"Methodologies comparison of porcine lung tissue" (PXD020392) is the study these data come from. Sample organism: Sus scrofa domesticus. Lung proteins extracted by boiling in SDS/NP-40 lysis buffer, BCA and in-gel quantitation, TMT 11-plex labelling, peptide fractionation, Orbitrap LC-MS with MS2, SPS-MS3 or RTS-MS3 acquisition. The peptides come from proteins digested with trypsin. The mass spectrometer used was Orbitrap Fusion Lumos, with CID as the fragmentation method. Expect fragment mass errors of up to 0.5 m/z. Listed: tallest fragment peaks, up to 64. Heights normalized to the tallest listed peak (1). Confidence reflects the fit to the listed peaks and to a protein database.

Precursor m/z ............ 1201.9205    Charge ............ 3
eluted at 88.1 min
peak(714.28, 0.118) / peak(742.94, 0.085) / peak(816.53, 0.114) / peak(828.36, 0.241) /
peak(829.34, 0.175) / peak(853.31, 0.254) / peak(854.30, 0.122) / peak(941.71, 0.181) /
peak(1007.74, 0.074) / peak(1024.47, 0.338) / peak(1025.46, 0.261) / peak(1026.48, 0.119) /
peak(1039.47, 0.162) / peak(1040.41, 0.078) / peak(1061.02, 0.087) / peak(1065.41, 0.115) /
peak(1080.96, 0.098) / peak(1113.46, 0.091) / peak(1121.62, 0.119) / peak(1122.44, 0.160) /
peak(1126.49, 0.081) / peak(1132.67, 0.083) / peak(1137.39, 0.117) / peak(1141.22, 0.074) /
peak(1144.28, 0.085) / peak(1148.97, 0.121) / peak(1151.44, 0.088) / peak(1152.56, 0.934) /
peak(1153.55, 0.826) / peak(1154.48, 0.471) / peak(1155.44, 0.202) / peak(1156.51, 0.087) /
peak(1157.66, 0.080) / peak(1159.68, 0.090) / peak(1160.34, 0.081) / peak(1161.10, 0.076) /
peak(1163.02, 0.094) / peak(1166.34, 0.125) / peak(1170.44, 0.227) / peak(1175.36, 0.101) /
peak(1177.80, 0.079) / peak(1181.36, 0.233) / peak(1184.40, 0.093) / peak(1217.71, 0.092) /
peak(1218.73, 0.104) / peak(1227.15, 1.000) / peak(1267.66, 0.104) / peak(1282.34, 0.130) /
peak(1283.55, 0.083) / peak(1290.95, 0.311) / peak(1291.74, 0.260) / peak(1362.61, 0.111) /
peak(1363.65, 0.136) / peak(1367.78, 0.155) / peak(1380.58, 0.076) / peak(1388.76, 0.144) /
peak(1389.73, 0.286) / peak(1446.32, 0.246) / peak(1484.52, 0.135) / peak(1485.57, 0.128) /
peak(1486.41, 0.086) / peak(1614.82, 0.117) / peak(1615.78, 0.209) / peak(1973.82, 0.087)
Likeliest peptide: [TMT6plex]-ELLENPVQPINDMSYFGC[Carbamidomethyl]LDSVM[Oxidation]ENSK[TMT6plex]
Probability: 0.99
Modified residues: a TMT 6/10/11-plex tag on the N-terminus, carbamidomethylation on C18, oxidation on M23 and a TMT 6/10/11-plex tag on K27
Chemical formula: C150[13C]8H249N35[15N]2O52S3
Calculated monoisotopic mass: 3602.7349 Da
Mass error: +1.3 ppm
Measured neutral mass: 3602.740 Da
Order taken from the database: E1-E4, P6-V7, N11-M13, S14-Y15, G17-C18, S21-V22, M23-K27
Peak annotations: 714.28 is b4, 742.94 is y11 2+, 816.53 is y12 2+, 828.36 is b5, 853.31 is y5, 854.30 is y5 M+1, 941.71 is y14 2+, 1024.47 is b7, 1025.46 is b7 M+1, 1039.47 is y7, 1040.41 is y7 M+1, 1061.02 is b16 2+, 1121.62 is y17 2+, 1137.39 is y8-NH3, 1152.56 is b8, 1153.55 is b8 M+1, 1154.48 is y8, 1155.44 is y8 M+1, 1177.80 is y18 2+, 1267.66 is y9, 1290.95 is y20 2+, 1362.61 is b10, 1380.58 is y22-NH3 2+, 1388.76 is y22 2+, 1484.52 is y11, 1485.57 is y11 M+1